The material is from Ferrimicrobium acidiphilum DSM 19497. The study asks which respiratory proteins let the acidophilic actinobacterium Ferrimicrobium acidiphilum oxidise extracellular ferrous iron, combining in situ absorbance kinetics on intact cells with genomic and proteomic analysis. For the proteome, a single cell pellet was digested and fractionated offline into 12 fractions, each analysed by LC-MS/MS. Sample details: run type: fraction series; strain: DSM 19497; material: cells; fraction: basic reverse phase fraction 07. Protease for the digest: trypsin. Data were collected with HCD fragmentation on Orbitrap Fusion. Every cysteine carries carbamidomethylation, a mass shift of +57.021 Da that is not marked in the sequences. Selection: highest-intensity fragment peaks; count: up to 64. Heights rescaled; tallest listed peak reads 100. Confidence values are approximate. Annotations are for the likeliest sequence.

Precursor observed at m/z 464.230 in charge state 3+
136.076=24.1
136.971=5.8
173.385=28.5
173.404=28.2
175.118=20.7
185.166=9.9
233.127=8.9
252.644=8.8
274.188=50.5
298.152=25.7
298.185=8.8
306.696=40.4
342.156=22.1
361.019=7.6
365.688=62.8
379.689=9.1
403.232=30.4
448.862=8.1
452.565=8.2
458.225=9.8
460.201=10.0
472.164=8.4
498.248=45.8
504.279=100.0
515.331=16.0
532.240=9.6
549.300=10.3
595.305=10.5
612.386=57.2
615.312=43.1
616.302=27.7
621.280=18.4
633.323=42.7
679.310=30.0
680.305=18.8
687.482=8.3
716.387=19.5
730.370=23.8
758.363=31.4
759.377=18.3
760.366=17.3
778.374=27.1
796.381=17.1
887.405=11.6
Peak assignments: 175.118 -> y1 +R; 274.188 -> y2 +V; 403.232 -> y3 +E; 504.279 -> y4 +T; 252.644 -> y4(2+); 633.323 -> y5 +Q[Deamidated]; 796.381 -> y6 +Y; 342.156 -> b3 +GFH; 498.248 -> b5 +VG; 595.305 -> b6 +P; 298.152 -> b6(2+); 758.363 -> b7 +Y; 379.689 -> b7(2+); 887.405 -> b8 +Q[Deamidated]; 615.312 -> y5-18; 616.302 -> y5-17; 778.374 -> y6-18; 730.370 -> a7; 458.225 -> prec-18(3+); 136.076 -> imm. Y
Putative peptide: GFHVGPYQ[Deamidated]TEVR
Probability correct: 99%
Alternative assignments: n/a
Modified residues: deamidation on Q8 | Formula: C63H91N17O19 | Theoretical neutral mass: 1389.6677 Da | From protein: Carbon monoxide dehydrogenase medium chain (cutM2, A0A0D8FV11) | Neutral mass: 1389.668 Da